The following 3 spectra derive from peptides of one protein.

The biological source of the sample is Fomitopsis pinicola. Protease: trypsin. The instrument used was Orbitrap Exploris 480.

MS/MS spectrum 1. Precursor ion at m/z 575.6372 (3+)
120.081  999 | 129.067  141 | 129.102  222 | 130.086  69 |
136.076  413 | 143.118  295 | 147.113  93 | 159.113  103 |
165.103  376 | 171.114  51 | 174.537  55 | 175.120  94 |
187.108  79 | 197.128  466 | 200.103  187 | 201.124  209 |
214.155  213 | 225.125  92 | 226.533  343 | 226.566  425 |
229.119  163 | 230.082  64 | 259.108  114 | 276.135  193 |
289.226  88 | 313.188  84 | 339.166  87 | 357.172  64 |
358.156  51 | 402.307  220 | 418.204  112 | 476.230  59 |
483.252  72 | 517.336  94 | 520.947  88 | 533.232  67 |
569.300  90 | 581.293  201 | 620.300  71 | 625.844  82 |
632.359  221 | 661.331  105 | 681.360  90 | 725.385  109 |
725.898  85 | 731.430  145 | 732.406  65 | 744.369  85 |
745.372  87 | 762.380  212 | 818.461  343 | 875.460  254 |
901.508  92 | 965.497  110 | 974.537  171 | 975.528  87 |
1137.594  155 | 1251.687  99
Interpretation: FQAQIYVLTKDEGGR
Estimated confidence: 99%
What each peak is: F immonium at 120.081, Y immonium at 136.076, y8 at 875.460, y7 at 762.380, b2 at 276.135, y9 at 974.537, y10 at 1137.594, b2-NH3 at 259.108, y4 at 418.204, y13^2+ at 725.385, y6 at 661.331, y1 at 175.120, y12-NH3^2+ at 681.360, y10^2+ at 569.300, y7-H2O at 744.369, internal AQI at 313.188, y11^2+ at 625.844, y5 at 533.232

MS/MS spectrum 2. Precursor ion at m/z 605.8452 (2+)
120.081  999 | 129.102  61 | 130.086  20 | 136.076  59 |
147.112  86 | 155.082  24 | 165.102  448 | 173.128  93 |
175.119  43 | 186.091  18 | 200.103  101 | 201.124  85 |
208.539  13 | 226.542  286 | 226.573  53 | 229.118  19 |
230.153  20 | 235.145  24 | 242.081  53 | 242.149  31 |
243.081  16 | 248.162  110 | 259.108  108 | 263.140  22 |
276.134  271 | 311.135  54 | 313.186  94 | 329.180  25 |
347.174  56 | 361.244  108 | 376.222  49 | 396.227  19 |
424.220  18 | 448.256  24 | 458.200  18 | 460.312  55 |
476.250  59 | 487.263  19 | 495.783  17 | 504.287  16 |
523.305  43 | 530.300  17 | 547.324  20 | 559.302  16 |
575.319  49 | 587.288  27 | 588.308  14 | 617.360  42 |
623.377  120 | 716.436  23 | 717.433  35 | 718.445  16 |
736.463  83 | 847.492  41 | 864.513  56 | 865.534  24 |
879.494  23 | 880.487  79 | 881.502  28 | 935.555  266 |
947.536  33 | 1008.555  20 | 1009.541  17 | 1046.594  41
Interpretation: FQAQIYVLTK
Estimated confidence: 99%
What each peak is: F immonium at 120.081, b2 at 276.134, y8 at 935.555, y5 at 623.377, y2 at 248.162, y3 at 361.244, b2-NH3 at 259.108, internal QA at 200.103, internal AQI at 313.186, y1 at 147.112, y6 at 736.463, y1-H2O at 129.102, Y immonium at 136.076, internal AQIY at 476.250, b3 at 347.174, y7 at 864.513, y4 at 460.312, internal IYV at 376.222, y9-H2O^2+ at 523.305, y9-NH3 at 1046.594, y7-NH3 at 847.492, internal QI at 242.149, internal YV-CO at 235.145, internal YV at 263.140, y1-NH3 at 130.086, y2-H2O at 230.153, b4-NH3 at 458.200, y6-H2O at 718.445, b5 at 588.308

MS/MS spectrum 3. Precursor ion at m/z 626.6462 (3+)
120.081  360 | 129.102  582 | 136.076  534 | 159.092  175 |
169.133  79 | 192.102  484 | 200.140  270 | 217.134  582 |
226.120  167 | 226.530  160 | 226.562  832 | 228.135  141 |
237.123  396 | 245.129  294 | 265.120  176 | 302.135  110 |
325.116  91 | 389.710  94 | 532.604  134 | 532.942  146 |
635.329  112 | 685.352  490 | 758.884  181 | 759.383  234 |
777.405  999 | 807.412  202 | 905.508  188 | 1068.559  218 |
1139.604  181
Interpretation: YTPFTEAYKPQVFMR
Estimated confidence: 99%
What each peak is: y6 at 777.405, internal PF-CO at 217.134, Y immonium at 136.076, y11^2+ at 685.352, a2 at 237.123, F immonium at 120.081, internal PF at 245.129, internal QV-CO at 200.140, y12^2+ iso1 at 759.383, y8 at 1068.559, y13^2+ at 807.412, y7 at 905.508, y9 at 1139.604, y12^2+ at 758.884, b2 at 265.120, internal PQ at 226.120, internal QV at 228.135, internal TEA at 302.135

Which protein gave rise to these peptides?
Elongation factor Tu (FOMPIDRAFT_1022100, S8G0Q5, Fomitopsis schrenkii).

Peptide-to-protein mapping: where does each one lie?
FQAQIYVLTK (368-377), FQAQIYVLTKDEGGR (368-382), YTPFTEAYKPQVFMR (383-397).

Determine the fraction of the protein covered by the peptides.
6% (30 of 464 residues).